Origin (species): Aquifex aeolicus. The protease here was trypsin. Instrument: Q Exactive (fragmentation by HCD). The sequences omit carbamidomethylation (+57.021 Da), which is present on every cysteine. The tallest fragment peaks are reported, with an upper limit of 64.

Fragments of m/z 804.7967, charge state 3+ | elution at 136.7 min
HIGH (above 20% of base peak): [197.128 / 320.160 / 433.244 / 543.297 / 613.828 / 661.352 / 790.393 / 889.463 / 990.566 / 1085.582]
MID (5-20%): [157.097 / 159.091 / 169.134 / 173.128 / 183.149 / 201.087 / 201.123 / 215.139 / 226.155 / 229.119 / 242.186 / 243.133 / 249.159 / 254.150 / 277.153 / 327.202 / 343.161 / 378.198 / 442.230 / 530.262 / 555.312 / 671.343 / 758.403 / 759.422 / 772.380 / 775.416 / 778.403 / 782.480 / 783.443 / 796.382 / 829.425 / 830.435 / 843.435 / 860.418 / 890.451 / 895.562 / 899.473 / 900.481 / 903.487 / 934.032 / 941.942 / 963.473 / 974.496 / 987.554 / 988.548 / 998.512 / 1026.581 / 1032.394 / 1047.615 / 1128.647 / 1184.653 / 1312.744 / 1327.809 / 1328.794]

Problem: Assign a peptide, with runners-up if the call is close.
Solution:
* GVYLIDLNVLKVPVVEPSVSSGK (prob. 99%)

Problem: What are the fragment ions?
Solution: {"378.198": "y4", "790.393": "y8", "889.463": "y9", "1085.582": "y11", "543.297": "y11(2+)", "1184.653": "y12", "1312.744": "y13", "934.032": "y18(2+)", "990.566": "y19(2+)", "1128.647": "y21(2+)", "157.097": "b2", "320.160": "b3", "433.244": "b4", "661.352": "b6", "987.554": "b9", "1327.809": "b12", "772.380": "y8-H2O", "169.134": "int(VP-CO)", "197.128": "int(VP)", "201.123": "int(ID-CO)", "229.119": "int(ID)", "242.186": "int(LK)", "249.159": "int(YL-CO)", "277.153": "int(YL)", "327.202": "int(LNV)", "343.161": "int(DLN)", "442.230": "int(DLNV)"}

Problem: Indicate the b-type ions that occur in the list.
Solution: b2, b3, b4, b6, b9 and b12.